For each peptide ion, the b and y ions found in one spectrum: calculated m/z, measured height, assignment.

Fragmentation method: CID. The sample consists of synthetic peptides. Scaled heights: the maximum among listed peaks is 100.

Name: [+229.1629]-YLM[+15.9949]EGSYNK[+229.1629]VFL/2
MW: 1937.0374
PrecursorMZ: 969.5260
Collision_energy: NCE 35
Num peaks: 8
393.234 20 b1+
506.318 20 b2+
780.910 80 b9++
782.396 20 b4+
830.444 100 b10++
903.979 100 b11++
1156.656 60 y8+
1285.699 20 y9+

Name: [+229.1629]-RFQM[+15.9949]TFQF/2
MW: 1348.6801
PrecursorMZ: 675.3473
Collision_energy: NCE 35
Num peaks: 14
294.145 5 y2+
386.271 8 b1+
404.720 5 b4++
441.213 6 y3+
455.244 9 b5++
528.779 25 b6++
533.340 4 b2+
542.261 1 y4+
592.808 100 b7++
808.434 5 b4+
909.481 4 b5+
964.423 3 y7+
1056.550 22 b6+
1184.608 3 b7+

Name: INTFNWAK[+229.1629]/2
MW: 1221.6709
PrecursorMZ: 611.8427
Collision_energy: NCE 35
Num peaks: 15
228.134 5 b2+
329.182 6 b3+
374.221 2 y4++
376.276 70 y1+
447.313 67 y2+
476.250 7 b4+
498.279 100 y6++
555.301 7 y7++
590.293 25 b5+
633.392 25 y3+
747.435 27 y4+
776.373 14 b6+
847.410 12 b7+
894.503 11 y5+
995.551 10 y6+

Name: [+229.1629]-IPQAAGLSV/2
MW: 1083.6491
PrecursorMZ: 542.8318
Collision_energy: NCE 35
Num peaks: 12
205.118 40 y2+
343.254 36 b1+
375.224 12 y4+
440.307 8 b2+
446.261 12 y5+
517.298 8 y6+
568.366 8 b3+
639.403 16 b4+
710.440 28 b5+
742.409 40 y8+
767.461 72 b6+
880.545 100 b7+

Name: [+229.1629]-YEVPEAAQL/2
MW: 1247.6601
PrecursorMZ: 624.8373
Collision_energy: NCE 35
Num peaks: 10
260.160 24 y2+
331.198 8 y3+
393.234 27 b1+
402.235 8 y4+
522.276 100 b2+
727.398 51 y7+
847.440 37 b5+
856.441 37 y8+
918.477 53 b6+
989.514 67 b7+

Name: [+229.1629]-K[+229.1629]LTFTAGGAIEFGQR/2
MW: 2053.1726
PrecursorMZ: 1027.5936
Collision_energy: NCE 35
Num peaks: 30
507.267 32 y4+
587.428 47 b1+
589.371 5 b7++
617.882 16 b8++
636.310 11 y5+
653.400 26 b9++
700.512 21 b2+
709.942 11 b10++
749.394 100 y6+
774.464 26 b11++
801.560 16 b3+
847.998 11 b12++
876.508 5 b13++
877.453 11 y8+
934.474 21 y9+
940.538 11 b14++
948.628 32 b4+
1005.511 58 y10+
1049.676 11 b5+
1106.559 21 y11+
1120.713 11 b6+
1177.734 11 b7+
1234.756 5 b8+
1253.627 21 y12+
1305.793 21 b9+
1354.675 32 y13+
1418.877 16 b10+
1467.759 37 y14+
1547.920 32 b11+
1880.068 11 b14+